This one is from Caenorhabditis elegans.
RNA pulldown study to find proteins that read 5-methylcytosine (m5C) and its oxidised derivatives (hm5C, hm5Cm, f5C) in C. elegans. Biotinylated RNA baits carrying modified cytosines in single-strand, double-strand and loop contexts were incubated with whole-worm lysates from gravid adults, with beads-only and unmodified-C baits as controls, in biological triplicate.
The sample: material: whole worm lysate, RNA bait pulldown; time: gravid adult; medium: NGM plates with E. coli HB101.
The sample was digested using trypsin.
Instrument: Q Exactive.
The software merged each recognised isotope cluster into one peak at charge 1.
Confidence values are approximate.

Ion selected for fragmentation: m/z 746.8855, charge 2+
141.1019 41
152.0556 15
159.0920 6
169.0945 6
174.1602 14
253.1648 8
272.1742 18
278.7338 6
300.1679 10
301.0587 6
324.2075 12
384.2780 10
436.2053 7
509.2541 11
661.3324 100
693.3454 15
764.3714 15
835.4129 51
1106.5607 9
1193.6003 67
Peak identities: y4 at 436.2053; y7 +TGV at 693.3454; y8 +A at 764.3714; y9 +A at 835.4129; y12 +SAI at 1106.5607; y13 +S at 1193.6003; b2 +LW at 300.1679; a2 at 272.1742; immonium W at 159.0920
Putative peptide: LWSSAIAATGVDSSK
Probability correct: 90%
Chemical formula: C65H105N17O23 | Monoisotopic mass: 1491.7569 Da | Precursor mass error: -0.3 ppm | Bonds covered: 6 of 14 | Residues whose order the peaks leave open: L1-W2, S4-I6, T9-V11, D12-K15